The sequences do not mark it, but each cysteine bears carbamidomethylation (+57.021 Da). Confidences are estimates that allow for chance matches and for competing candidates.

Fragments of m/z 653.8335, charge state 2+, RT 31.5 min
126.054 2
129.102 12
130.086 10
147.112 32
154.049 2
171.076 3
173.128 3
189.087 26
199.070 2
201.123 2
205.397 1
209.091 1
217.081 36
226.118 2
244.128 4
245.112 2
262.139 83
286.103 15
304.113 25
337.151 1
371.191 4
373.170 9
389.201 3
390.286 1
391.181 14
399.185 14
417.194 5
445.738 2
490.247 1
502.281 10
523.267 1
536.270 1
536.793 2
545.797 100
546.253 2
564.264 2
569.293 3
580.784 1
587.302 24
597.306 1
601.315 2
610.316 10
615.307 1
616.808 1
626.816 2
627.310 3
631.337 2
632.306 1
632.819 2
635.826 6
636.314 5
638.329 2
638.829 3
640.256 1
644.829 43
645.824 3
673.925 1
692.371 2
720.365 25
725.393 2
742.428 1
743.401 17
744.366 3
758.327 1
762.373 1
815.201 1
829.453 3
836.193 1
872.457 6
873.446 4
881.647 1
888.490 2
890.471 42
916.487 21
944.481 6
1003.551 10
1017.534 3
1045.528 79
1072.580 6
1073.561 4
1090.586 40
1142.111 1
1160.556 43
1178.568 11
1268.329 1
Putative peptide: SESIFRPVEDK
Match probability: 99%
Alternatives: none
Modified residues: none; Explained intensity: 90%; Backbone bonds with an ion: 10 of 10; Residues whose order the peaks leave open: none
Matched peaks: 545.80 y9²⁺, 262.14 y2, 1045.53 b9, 644.83 parent-H2O²⁺, 1160.56 b10, 890.47 y7, 1090.59 y9, 217.08 b2, 147.11 y1, 189.09 a2, 720.37 b6, 304.11 b3, 587.30 y5, 916.49 b8, 743.40 y6, 286.10 b3-H2O, 391.18 y3, 399.19 b4-H2O, 129.10 y1-H2O, 1003.55 y8, 610.32 y10²⁺, 502.28 y8²⁺, 130.09 y1-NH3, 373.17 y3-H2O, 1072.58 y9-H2O, 872.46 y7-H2O, 417.19 b4, 873.45 y7-NH3, 244.13 y2-H2O, 1073.56 y9-NH3, 389.20 a4, 569.29 y5-H2O, 1017.53 a9, 173.13 int SI-CO, 888.49 a8, 725.39 y6-H2O, 445.74 y7²⁺, 245.11 y2-NH3, 536.79 y9-H2O²⁺, 601.32 y10-H2O²⁺, 546.25 b5-H2O, 564.26 b5, 692.37 a6, 201.12 int SI, 199.07 b2-H2O, 536.27 a5, 523.27 b9²⁺, 580.78 b10²⁺, 490.25 y4

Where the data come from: Experimental condition: run type: standard. Fragment ions were generated by HCD. Origin: chemical peptide synthesis.